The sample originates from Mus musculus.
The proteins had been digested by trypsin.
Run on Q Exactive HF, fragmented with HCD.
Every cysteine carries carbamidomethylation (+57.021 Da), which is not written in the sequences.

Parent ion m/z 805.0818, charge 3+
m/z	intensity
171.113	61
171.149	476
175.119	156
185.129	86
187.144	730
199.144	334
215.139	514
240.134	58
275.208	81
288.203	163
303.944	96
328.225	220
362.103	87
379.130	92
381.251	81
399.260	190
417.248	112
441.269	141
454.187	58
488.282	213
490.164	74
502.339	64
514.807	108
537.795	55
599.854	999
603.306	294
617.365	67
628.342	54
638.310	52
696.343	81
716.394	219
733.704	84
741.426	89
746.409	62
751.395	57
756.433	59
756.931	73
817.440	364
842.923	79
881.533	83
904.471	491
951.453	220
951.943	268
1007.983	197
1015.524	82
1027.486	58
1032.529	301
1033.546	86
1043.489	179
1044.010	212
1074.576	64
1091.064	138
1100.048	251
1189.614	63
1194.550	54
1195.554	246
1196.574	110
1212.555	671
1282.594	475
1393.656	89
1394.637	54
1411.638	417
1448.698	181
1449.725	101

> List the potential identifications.
* TLLALGCHVGMADEKAEDNLKK (prob. 0.99)

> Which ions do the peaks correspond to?
275.21 = y(2) | 502.34 = y(4) | 617.37 = y(5) | 746.41 = y(6) | 817.44 = y(7) | 1074.58 = y(9) | 537.80 = y(9)++ | 1189.61 = y(10) | 696.34 = y(12)++ | 1448.70 = y(13) | 842.92 = y(15)++ | 951.45 = y(17)++ | 1007.98 = y(18)++ | 1043.49 = y(19)++ | 1100.05 = y(20)++ | 733.70 = y(20)+++ | 215.14 = b(2) | 328.23 = b(3) | 399.26 = b(4) | 1091.06 = y(20)-H2O++ | 381.25 = b(4)-H2O | 187.14 = a(2) | 454.19 = internal GCHV